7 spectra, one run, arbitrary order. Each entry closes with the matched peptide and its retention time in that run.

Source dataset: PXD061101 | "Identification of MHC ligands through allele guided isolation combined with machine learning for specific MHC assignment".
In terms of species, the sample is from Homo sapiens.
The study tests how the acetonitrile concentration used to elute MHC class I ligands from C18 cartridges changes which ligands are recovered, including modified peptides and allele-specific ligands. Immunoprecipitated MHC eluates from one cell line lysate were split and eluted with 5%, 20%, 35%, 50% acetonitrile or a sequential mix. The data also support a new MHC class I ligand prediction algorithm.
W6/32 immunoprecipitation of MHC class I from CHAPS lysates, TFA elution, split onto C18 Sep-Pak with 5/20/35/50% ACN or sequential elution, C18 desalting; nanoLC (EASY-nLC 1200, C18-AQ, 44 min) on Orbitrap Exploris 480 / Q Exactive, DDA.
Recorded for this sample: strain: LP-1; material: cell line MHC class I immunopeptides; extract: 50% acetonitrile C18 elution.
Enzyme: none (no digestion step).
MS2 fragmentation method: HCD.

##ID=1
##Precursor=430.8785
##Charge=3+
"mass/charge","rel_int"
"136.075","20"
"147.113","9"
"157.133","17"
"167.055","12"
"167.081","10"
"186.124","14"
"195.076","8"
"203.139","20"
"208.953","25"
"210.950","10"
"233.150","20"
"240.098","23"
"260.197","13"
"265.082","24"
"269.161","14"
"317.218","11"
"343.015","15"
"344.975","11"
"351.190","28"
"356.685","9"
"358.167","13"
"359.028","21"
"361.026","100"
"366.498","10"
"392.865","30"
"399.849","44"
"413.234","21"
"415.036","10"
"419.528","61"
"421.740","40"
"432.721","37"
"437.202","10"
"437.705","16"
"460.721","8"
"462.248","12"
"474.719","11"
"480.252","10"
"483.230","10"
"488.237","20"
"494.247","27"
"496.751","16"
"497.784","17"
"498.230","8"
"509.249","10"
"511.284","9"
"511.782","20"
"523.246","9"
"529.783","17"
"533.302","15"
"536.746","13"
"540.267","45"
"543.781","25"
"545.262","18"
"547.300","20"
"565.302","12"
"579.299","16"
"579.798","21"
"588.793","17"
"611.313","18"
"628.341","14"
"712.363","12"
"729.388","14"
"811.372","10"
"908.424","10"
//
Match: NPSQYRFEHL [99%]
Labelled peaks: 269.161 is y2, 351.190 is y5^2+, 432.721 is y6^2+, 496.751 is y7^2+, 540.267 is y8^2+, 588.793 is y9^2+, 392.865 is y9^3+, 488.237 is y7-NH3^2+, 195.076 is b2-NH3, 136.075 is imm Y
tR = 35.2 min

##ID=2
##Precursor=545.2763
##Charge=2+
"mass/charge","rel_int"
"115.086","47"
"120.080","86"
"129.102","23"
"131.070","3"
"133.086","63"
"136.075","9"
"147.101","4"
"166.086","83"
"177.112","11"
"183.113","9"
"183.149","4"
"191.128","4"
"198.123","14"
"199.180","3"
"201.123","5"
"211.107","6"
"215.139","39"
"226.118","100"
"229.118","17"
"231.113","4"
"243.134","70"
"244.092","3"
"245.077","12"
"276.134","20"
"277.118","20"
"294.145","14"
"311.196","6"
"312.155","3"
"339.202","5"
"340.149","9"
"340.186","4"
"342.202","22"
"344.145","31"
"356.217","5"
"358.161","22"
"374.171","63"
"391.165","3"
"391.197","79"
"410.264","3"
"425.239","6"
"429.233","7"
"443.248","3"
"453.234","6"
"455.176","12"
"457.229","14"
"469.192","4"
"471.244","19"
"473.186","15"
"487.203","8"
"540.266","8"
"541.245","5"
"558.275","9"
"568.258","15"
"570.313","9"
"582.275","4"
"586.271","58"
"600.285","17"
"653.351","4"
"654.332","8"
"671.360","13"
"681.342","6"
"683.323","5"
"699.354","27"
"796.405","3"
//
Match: IEVEDLPQF [99%]
Labelled peaks: 166.086 is y1, 294.145 is y2, 391.197 is y3, 243.134 is b2, 342.202 is b3, 471.244 is b4, 586.271 is b5, 699.354 is b6, 796.405 is b7, 276.134 is y2-H2O, 277.118 is y2-NH3, 374.171 is y3-NH3, 453.234 is b4-H2O, 568.258 is b5-H2O, 681.342 is b6-H2O, 215.139 is a2, 443.248 is a4, 558.275 is a5, 671.360 is a6, 198.123 is internal-PQ-CO, 201.123 is internal-EV-CO, 211.107 is internal-EV-H2O, 226.118 is internal-PQ, 229.118 is internal-EV, 245.077 is internal-ED, 339.202 is internal-LPQ, 340.149 is internal-EVE-H2O, 344.145 is internal-VED, 358.161 is internal-EVE, 457.229 is internal-VEDL, 473.186 is internal-EVED, 120.080 is imm F
tR = 79.5 min

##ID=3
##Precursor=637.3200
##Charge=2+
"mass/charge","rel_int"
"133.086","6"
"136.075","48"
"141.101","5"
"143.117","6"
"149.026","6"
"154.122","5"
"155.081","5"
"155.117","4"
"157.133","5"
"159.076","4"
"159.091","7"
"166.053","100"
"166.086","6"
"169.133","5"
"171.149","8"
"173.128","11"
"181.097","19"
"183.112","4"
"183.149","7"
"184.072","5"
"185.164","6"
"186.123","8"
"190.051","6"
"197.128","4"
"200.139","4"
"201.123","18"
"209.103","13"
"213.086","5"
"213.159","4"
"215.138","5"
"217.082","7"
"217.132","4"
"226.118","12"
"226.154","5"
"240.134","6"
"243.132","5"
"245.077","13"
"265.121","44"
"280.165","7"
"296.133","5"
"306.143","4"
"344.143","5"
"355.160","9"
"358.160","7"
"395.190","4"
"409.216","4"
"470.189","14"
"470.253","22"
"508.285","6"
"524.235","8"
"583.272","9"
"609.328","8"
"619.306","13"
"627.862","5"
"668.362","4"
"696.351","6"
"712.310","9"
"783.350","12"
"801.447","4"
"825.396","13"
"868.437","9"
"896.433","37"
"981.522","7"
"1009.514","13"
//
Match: LPQEDLEALVM[Oxidation] [99%]
Labelled peaks: 166.053 is y1, 265.121 is y2, 583.272 is b5, 696.351 is b6, 825.396 is b7, 896.433 is b8, 1009.514 is b9, 201.123 is y2-CH4SO, 183.149 is a2, 668.362 is a6, 868.437 is a8, 981.522 is a9, 355.160 is internal-PQE, 358.160 is internal-EDL, 470.189 is internal-PQED, 712.310 is internal-PQEDLE
tR = 76.8 min

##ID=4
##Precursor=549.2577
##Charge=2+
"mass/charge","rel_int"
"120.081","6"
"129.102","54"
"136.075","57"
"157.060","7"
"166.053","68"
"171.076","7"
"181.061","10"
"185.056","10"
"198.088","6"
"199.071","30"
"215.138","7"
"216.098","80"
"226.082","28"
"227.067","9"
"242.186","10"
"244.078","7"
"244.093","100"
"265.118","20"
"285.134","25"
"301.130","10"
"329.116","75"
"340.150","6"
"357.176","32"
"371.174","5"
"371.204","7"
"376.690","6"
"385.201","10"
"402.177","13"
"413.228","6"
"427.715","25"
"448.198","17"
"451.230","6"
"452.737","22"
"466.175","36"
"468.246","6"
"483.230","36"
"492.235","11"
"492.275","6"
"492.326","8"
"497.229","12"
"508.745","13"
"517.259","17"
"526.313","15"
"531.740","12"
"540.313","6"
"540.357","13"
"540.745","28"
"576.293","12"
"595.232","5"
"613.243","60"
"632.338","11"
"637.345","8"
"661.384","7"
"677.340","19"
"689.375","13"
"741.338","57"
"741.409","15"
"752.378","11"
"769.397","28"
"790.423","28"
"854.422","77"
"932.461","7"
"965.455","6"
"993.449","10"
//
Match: NELKFHYM[Oxidation] [99%]
Labelled peaks: 166.053 is y1, 329.116 is y2, 466.175 is y3, 613.243 is y4, 741.338 is y5, 371.174 is y5^2+, 854.422 is y6, 427.715 is y6^2+, 492.235 is y7^2+, 244.093 is b2, 357.176 is b3, 632.338 is b5, 769.397 is b6, 385.201 is b6^2+, 932.461 is b7, 265.118 is y2-CH4SO, 402.177 is y3-CH4SO, 595.232 is y4-H2O, 677.340 is y5-CH4SO, 790.423 is y6-CH4SO, 965.455 is y7-H2O, 483.230 is y7-H2O^2+, 226.082 is b2-H2O, 227.067 is b2-NH3, 340.150 is b3-NH3, 468.246 is b4-NH3, 752.378 is b6-NH3, 376.690 is b6-NH3^2+, 216.098 is a2, 741.409 is a6, 517.259 is prec-CH4SO^2+, 540.745 is prec-NH3^2+, 242.186 is internal-LK, 285.134 is internal-FH, 301.130 is internal-HY, 413.228 is internal-KFH, 448.198 is internal-FHY, 526.313 is internal-LKFH, 576.293 is internal-KFHY, 120.081 is imm F, 136.075 is imm Y
tR = 29.2 min

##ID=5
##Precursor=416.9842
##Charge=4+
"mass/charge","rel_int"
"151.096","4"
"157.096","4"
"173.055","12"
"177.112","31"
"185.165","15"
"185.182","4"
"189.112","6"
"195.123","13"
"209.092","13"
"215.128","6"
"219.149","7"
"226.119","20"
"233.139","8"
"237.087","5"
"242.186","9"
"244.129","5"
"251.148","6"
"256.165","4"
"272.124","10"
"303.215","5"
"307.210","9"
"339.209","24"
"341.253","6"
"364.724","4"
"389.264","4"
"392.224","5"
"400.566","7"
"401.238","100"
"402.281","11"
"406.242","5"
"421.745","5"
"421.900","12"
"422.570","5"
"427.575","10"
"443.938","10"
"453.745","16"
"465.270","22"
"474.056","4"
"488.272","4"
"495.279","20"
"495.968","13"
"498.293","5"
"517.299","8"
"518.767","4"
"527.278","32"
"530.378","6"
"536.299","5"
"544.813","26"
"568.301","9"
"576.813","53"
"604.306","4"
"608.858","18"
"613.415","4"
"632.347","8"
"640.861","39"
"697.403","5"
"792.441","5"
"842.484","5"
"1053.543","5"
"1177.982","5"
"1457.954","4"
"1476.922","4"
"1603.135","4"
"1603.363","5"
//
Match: DGVIKVFNDM[Oxidation]KVRK [99%]
Labelled peaks: 303.215 is y2, 402.281 is y3, 530.378 is y4, 339.209 is y5^2+, 792.441 is y6, 453.745 is y7^2+, 1053.543 is y8, 527.278 is y8^2+, 576.813 is y9^2+, 640.861 is y10^2+, 427.575 is y10^3+, 697.403 is y11^2+, 465.270 is y11^3+, 498.293 is y12^3+, 517.299 is y13^3+, 173.055 is b2, 272.124 is b3, 613.415 is y5-CH4SO, 307.210 is y5-CH4SO^2+, 842.484 is y7-CH4SO, 421.745 is y7-CH4SO^2+, 495.279 is y8-CH4SO^2+, 518.767 is y8-NH3^2+, 544.813 is y9-CH4SO^2+, 568.301 is y9-NH3^2+, 608.858 is y10-CH4SO^2+, 632.347 is y10-NH3^2+, 244.129 is a3, 341.253 is internal-VIK
tR = 28.8 min

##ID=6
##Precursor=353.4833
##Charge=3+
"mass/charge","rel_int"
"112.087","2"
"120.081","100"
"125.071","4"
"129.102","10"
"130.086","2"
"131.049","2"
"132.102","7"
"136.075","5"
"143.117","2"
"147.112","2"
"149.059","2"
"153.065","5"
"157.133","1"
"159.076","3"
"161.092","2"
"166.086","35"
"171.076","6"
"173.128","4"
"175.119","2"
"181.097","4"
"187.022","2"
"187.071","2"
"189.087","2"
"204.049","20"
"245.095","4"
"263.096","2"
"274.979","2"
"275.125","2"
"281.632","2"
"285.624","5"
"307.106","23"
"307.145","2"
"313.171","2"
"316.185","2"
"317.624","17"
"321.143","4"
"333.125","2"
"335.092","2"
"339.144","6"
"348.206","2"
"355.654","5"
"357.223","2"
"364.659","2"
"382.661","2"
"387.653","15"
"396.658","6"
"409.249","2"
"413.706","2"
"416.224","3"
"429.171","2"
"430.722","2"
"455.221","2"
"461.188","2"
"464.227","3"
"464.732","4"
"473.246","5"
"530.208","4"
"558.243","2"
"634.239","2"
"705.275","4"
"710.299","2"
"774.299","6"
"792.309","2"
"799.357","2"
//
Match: M[Oxidation]PHHDASTF [99%]
Labelled peaks: 166.086 is y1, 339.144 is y6^2+, 245.095 is b2, 634.239 is b5, 317.624 is b5^2+, 705.275 is b6, 792.309 is b7, 396.658 is b7^2+, 181.097 is b2-CH4SO, 774.299 is b7-H2O, 387.653 is b7-H2O^2+, 159.076 is internal-AS, 161.092 is internal-ST-CO, 171.076 is internal-ST-H2O, 187.071 is internal-DA, 189.087 is internal-ST, 275.125 is internal-HH, 461.188 is internal-HHDA, 558.243 is internal-PHHDA, 120.081 is imm F
tR = 0.2 min

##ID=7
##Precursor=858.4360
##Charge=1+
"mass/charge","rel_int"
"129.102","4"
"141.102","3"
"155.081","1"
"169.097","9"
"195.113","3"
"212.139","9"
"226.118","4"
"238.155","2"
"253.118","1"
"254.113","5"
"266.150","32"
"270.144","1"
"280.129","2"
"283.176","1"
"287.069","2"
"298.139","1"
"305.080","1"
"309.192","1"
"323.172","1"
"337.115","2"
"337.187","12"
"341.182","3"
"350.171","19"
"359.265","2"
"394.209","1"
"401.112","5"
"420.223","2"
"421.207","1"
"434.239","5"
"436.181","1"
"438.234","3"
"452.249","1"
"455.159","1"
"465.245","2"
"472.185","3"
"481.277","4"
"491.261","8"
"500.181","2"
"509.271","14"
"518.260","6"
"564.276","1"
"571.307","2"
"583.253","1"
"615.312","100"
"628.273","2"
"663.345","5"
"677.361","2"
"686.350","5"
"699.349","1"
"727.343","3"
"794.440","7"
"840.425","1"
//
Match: ATAPPAPAY [99%]
Labelled peaks: 253.118 is y2, 350.171 is y3, 421.207 is y4, 518.260 is y5, 615.312 is y6, 686.350 is y7, 341.182 is b4, 438.234 is b5, 509.271 is b6, 677.361 is b8, 323.172 is b4-H2O, 420.223 is b5-H2O, 491.261 is b6-H2O, 481.277 is a6, 840.425 is prec-H2O, 141.102 is internal-AP-CO, 169.097 is internal-AP, 195.113 is internal-PP, 266.150 is internal-APP, 270.144 is internal-TAP, 337.187 is internal-APPA, 434.239 is internal-PPAPA
tR = 30.3 min